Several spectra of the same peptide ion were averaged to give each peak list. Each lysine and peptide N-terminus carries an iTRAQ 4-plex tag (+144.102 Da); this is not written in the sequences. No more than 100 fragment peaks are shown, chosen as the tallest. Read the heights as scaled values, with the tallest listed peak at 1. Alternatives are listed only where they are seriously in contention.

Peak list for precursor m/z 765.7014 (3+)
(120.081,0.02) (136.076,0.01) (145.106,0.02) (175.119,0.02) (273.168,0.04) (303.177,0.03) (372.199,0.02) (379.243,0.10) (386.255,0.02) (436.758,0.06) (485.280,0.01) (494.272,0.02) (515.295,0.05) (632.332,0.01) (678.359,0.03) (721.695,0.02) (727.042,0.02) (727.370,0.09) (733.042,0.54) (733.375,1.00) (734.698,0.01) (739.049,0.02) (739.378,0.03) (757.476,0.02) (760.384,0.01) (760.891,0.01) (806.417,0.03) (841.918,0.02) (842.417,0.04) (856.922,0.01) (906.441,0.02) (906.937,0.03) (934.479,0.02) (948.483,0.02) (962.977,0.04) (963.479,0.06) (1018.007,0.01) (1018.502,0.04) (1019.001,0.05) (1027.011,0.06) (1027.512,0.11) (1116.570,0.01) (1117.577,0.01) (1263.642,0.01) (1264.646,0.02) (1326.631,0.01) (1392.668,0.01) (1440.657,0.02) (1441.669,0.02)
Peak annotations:
* 175.12 = y1
* 303.18 = y2
* 273.17 = b1
* 386.26 = b2
* 515.30 = b3
* 678.36 = b4
* 806.42 = b5
* 934.48 = b6
* 856.92 = b11(2+)
* 372.20 = y3-98
* 485.28 = y4-98
* 757.48 = y5-98
* 379.24 = y5-98(2+)
* 436.76 = y6-98(2+)
* 494.27 = y7-98(2+)
* 1116.57 = y8-98
* 1263.64 = y9-98
* 632.33 = y9-98(2+)
* 760.38 = y11-98(2+)
* 841.92 = y12-98(2+)
* 906.44 = y13-98(2+)
* 962.98 = y14-98(2+)
* 733.04 = prec-98(3+)
* 120.08 = Imm-F
* 136.08 = Imm-Y
* 145.11 = intact tag
* 733.38 = prec-98(3+)+i
* 760.89 = y11-98(2+)+i
* 842.42 = y12-98(2+)+i
* 906.94 = y13-98(2+)+i
* 963.48 = y14-98(2+)+i
* 1117.58 = y8-98+i
* 1264.65 = y9-98+i
Peptide matches:
1. QLEYQQFEDDKLS(ph)QR	firm
Modifications: phosphorylation on S13
Theoretical neutral mass: 2294.0824 Da
Bond coverage: 9 of 14
Order not shown by the fragments: F7-K11, L12-S13

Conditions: The sample material stems from Mus musculus. Fragmented using HCD.